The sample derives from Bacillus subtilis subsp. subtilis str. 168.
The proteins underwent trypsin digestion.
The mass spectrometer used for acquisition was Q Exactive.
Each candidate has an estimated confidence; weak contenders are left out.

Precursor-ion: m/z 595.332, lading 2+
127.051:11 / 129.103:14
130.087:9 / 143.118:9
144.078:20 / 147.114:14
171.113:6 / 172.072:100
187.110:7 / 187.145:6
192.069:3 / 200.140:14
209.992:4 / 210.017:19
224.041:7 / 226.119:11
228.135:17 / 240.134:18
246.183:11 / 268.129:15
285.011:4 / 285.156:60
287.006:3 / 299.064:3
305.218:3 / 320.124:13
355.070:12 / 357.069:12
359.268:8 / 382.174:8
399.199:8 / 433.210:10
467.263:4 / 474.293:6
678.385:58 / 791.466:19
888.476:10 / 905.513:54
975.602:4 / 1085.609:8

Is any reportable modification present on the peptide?
Nope.

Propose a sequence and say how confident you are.
NGINIGFDLVK
Confidence: near certain

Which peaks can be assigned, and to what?
147.114	y1+
246.183	y2+
359.268	y3+
474.293	y4+
678.385	y6+
791.466	y7+
905.513	y8+
172.072	b2+
285.156	b3+
399.199	b4+
129.103	y1-H2O+
130.087	y1-NH3+
888.476	y8-NH3+
268.129	b3-NH3+
382.174	b4-NH3+
144.078	a2+
143.118	GI-CO internal
171.113	GI internal
200.140	IN-CO internal
228.135	IN internal
320.124	GFD internal
433.210	IGFD internal